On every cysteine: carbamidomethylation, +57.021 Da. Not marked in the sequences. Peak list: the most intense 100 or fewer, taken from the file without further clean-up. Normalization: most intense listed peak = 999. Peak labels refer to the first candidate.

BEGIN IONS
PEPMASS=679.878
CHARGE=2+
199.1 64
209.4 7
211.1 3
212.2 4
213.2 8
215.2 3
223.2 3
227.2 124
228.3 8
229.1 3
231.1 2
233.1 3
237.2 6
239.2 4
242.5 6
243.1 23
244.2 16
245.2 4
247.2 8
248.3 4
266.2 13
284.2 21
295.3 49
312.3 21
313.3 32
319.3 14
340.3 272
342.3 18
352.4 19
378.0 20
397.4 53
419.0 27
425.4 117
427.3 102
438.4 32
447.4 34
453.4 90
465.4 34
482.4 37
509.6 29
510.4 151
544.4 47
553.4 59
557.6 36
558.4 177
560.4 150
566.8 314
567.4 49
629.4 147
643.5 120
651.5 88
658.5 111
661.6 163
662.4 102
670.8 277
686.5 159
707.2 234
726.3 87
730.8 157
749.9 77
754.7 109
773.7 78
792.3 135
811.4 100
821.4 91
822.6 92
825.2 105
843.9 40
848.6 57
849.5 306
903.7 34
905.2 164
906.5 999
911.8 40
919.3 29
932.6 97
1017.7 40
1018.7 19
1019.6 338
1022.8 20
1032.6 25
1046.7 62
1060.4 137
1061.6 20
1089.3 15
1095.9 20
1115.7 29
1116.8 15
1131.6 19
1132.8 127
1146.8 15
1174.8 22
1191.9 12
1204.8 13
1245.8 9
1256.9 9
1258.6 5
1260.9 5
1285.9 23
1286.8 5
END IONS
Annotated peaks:
313.3 → y2 +QR[+10.0083]
427.3 → y3 +N
558.4 → y4 +M
629.4 → y5 +A
686.5 → y6 +G
849.5 → y7 +Y
906.5 → y8 +G
1019.6 → y9 +I
1132.8 → y10 +L
566.8 → y10++
227.2 → b2 +IL
340.3 → b3 +L
453.4 → b4 +I
932.6 → b9
1046.7 → b10 +N
1174.8 → b11 +Q
295.3 → y2-H2O
1115.7 → y10-NH3
312.3 → a3
482.4 → a5
425.4 → y7++ or a4
510.4 → b5 or y9++
670.8 → parent-H2O++
1116.8 → y10-NH3 M+1
Best match: ILLIGYGAMNQR[+10.0083]
Confidence: 99%
Alternative assignments: none
Formula: C54[13C]6H101N13[15N]4O16S
Theoretical neutral mass: 1357.7416 Da
Backbone bonds with an ion: 10 of 11
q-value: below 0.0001
Neutral mass: 1357.741 Da
Order taken from the database: none

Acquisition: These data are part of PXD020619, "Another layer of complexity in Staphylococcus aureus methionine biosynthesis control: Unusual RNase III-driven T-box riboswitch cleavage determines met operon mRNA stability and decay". The origin of the sample is Staphylococcus aureus subsp. aureus str. Newman. Experimental condition: strain: Newman; material: cells; medium: chemically defined medium without methionine; treatment: methionine addition after methionine deprivation; dose: 10 mM methionine. Protein cleavage by trypsin. Fragments were measured at unit resolution, so match them within 0.5 m/z.